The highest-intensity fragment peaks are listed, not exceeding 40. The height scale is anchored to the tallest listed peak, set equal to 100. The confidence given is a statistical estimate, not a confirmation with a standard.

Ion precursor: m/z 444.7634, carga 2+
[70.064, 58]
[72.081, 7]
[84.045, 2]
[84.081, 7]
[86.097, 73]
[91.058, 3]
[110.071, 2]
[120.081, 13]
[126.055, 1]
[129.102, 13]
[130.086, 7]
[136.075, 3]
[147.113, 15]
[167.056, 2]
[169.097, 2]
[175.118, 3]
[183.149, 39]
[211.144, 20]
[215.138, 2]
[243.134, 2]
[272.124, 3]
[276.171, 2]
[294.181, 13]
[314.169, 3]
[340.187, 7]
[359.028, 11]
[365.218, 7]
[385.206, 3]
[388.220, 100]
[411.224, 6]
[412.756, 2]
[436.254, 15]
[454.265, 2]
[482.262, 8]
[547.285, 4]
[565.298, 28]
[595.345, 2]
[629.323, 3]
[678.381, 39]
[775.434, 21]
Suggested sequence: LPLEAAFK (very strong)
Molecular formula: C43H69N9O11 | Theoretical neutral mass: 887.5117 Da | Share of listed intensity explained: 93% | Cleavages seen: 7 of 7 | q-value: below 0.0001 | Species: Sordaria macrospora | Residues whose order the peaks leave open: none
Fragment assignments: 147.113 (y1 +K); 294.181 (y2 +F); 365.218 (y3 +A); 436.254 (y4 +A); 565.298 (y5 +E); 678.381 (y6 +L); 775.434 (y7 +P); 388.220 (y7++); 211.144 (b2 +LP); 595.345 (b6); 129.102 (y1-H2O); 130.086 (y1-NH3); 276.171 (y2-H2O); 547.285 (y5-H2O); 183.149 (a2); 215.138 (LE-CO internal); 243.134 (LE internal); 272.124 (EAA internal); 314.169 (LEA internal); 340.187 (PLE internal); 385.206 (LEAA internal); 411.224 (PLEA internal); 482.262 (PLEAA internal); 70.064 (P immonium); 84.045 (E-H2O immonium); 84.081 (K-NH3 immonium); 86.097 (L/I immonium); 120.081 (F immonium)

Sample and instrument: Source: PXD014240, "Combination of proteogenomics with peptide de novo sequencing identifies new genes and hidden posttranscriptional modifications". The sample material stems from Sordaria macrospora. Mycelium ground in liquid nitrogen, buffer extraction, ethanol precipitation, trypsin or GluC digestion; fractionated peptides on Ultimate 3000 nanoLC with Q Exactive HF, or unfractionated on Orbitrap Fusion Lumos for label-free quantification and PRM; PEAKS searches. The sample: strain: R19027 (wild type); genotype: wild type; genome: PRJNA391581; material: mycelium; time: 7 days; medium: BMM liquid medium; method: trypsin digestion, pH 8. Digestion: trypsin.